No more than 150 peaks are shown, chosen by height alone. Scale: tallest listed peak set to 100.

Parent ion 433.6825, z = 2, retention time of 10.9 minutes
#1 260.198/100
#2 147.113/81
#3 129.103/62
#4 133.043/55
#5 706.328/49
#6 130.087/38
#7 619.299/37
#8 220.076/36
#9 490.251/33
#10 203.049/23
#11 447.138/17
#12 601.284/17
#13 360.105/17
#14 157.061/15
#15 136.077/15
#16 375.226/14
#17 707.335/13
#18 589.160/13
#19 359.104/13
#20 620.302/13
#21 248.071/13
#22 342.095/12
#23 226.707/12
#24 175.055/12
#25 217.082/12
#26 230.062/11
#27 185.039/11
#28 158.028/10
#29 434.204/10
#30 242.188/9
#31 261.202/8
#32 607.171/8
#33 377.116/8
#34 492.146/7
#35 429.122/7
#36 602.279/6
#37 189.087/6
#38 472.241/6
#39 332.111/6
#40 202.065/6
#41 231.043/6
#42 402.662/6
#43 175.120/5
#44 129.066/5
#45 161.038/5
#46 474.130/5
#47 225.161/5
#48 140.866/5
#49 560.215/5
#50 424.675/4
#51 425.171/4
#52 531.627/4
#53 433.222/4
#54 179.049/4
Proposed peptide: C(+57.02)SEDDLK (prob. 0.99)
Calculated monoisotopic mass: 865.3487 Da | Matched intensity: 80% | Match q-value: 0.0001 | Order not shown by the fragments: none
Ions assigned:
- 129.10: y1-H2O
- 130.09: y1-NH3
- 133.04: a1
- 147.11: y1
- 189.09: internal-SE-CO
- 217.08: internal-SE
- 220.08: a2
- 230.06: b2-H2O
- 242.19: y2-H2O
- 248.07: b2
- 260.20: y2
- 261.20: y2 isotope
- 332.11: internal-SED
- 342.10: internal-EDD-H2O
- 359.10: b3-H2O
- 360.11: internal-EDD
- 375.23: y3
- 377.12: b3
- 424.68: p-H2O 2+
- 425.17: p-NH3 2+
- 447.14: internal-SEDD
- 472.24: y4-H2O
- 474.13: b4-H2O
- 490.25: y4
- 492.15: b4
- 589.16: b5-H2O
- 601.28: y5-H2O
- 607.17: b5
- 619.30: y5
- 620.30: y5 isotope
- 706.33: y6
- 707.34: y6 isotope

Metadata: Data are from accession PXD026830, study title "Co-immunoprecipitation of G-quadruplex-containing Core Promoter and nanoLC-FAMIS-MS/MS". Origin (species): Homo sapiens. The study asks how G-quadruplex structures in core promoter DNA influence transcription by identifying nuclear proteins that bind a biotin-labeled G4-forming core promoter DNA. Pull-downs with HEK293T nuclear extract were done with or without the G4-stabilizing ligand TMPyP4 (20 µM). Experimental condition: strain: HEK293T; material: nuclear extract; extract: pull-down with biotinylated G4-containing core promoter DNA; treatment: vehicle (DMSO). Proteins were proteolysed with trypsin. Spectra were acquired by HCD fragmentation; the instrument was Orbitrap Exploris 480.